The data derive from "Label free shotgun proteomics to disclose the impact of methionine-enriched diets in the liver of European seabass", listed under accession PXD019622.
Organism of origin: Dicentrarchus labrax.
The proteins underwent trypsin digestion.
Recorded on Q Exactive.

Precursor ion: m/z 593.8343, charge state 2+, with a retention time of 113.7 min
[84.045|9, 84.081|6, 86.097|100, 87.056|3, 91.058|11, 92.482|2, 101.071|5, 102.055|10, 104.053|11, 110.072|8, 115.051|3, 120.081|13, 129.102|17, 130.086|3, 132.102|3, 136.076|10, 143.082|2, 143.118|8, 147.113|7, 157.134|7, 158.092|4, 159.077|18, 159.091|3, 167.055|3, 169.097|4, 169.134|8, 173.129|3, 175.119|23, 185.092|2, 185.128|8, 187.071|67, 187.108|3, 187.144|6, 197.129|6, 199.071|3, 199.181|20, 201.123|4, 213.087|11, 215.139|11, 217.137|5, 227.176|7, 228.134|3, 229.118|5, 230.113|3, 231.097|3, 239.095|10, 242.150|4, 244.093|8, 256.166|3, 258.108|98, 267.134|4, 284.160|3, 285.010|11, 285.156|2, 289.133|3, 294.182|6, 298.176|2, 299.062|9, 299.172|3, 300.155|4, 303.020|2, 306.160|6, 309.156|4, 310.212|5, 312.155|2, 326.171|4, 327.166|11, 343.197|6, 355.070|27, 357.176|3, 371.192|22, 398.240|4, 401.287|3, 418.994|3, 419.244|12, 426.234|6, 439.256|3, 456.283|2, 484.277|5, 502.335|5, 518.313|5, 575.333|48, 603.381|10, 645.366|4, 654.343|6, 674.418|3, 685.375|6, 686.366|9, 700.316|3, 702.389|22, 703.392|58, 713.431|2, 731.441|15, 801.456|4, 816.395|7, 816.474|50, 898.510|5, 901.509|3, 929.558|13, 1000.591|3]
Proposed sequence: DAALLQGVLMR
Confidence: almost certain
Mods: none
Protein match: Glutathione synthetase (gss, A0A8C4F825)
Protein positions: 27-37
Species: Dicentrarchus labrax
Precursor neutral mass: 1185.654 Da
Residues the ladder does not order: D1-A2
Annotation: 84.045 is immonium Q-NH3; 86.097 is immonium L/I; 101.071 is immonium Q; 104.053 is immonium M; 143.082 is int(AA); 157.134 is int(AL-CO); 158.092 is y1-NH3; 159.077 is a2; 175.119 is y1; 185.128 is int(AL); 187.071 is b2; 199.181 is int(LL-CO); 227.176 is int(LL); 230.113 is a3; 242.150 is int(LQ); 256.166 is int(AAL); 258.108 is b3; 285.156 is int(QGV); 289.133 is y2-NH3; 299.172 is int(LQG); 306.160 is y2; 343.197 is a4; 371.192 is b4; 398.240 is int(LQGV); 419.244 is y3; 456.283 is a5; 484.277 is b5; 518.313 is y4; 575.333 is y5; 686.366 is y6-NH3; 703.392 is y6; 816.474 is y7; 929.558 is y8; 1000.591 is y9